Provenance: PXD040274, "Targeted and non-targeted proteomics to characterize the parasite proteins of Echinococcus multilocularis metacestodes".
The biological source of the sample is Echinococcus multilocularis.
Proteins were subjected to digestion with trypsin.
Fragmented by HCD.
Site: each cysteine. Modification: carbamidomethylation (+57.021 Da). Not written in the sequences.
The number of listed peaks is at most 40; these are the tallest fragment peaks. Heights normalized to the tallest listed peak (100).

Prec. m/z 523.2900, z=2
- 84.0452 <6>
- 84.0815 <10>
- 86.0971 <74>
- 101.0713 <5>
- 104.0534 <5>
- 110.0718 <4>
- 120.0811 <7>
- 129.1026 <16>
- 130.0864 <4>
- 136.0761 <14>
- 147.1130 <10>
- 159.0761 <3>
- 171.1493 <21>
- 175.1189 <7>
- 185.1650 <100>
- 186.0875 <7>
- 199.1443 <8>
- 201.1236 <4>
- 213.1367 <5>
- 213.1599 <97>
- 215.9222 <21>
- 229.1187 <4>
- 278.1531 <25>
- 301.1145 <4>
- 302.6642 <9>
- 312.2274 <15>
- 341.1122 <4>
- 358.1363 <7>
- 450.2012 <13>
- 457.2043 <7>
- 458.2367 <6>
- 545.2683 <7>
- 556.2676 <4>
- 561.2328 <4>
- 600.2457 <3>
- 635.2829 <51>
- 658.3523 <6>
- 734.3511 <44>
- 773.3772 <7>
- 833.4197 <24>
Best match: VLVVGQGDMK
Confidence in the match: 0.99
Formula: C45H80N12O14S
Theoretical neutral mass: 1044.5638 Da
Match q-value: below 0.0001
Species: Echinococcus multilocularis
Neutral mass: 1044.565 Da
Stretches of unproven order: V1-L2, G5-Q6, G7-D8
Ion assignments: a(2) = 185.17, b(2) = 213.16, immonium L/I = 86.10, y(6) = 635.28, y(7) = 734.35, y(2) = 278.15, y(8) = 833.42, int. VV-CO = 171.15, y(1)-H2O = 129.10, b(3) = 312.23, y(4) = 450.20, y(1) = 147.11, immonium K-NH3 = 84.08, int. VV = 199.14, int. GQGD = 358.14, int. GQ = 186.09, immonium Q-NH3 = 84.05, immonium M = 104.05, immonium Q = 101.07, y(1)-NH3 = 130.09, y(5)-NH3 = 561.23, int. QGD = 301.11